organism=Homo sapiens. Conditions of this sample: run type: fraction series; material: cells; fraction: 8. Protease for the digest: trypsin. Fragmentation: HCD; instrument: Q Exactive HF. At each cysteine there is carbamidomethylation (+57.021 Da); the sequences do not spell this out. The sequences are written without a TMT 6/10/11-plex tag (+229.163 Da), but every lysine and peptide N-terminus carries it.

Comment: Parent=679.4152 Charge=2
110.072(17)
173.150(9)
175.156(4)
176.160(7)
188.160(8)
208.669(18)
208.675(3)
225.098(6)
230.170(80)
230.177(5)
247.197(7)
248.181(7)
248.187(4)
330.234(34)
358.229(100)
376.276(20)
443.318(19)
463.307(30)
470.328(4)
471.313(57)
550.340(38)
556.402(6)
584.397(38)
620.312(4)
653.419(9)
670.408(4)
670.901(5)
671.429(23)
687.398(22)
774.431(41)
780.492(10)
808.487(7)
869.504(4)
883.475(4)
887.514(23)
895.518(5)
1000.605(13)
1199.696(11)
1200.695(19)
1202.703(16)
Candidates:
1. QIISHSSK (0.99)
Chemical formula: C54[13C]8H106N14[15N]2O17; Theoretical neutral mass: 1356.8131 Da; Matched intensity: 82%; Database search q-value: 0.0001; From protein: Rab3 GTPase-activating protein catalytic subunit (RAB3GAP1, Q15042); Precursor neutral mass: 1356.816 Da
Annotation:
  358.229 b1
  230.170 cleaved tag
  471.313 b2
  774.431 y5
  550.340 y3
  584.397 b3
  330.234 a1
  463.307 y2
  671.429 b4
  887.514 y6
  687.398 y4
  376.276 y1
  443.318 a2
  110.072 Imm-H
  1000.605 y7
  780.492 a5
  653.419 b4-H2O
  808.487 b5
  225.098 int. SH
  556.402 a3
  895.518 b6
  670.901 parent-NH3²⁺
  869.504 y6-H2O
  670.408 parent-H2O²⁺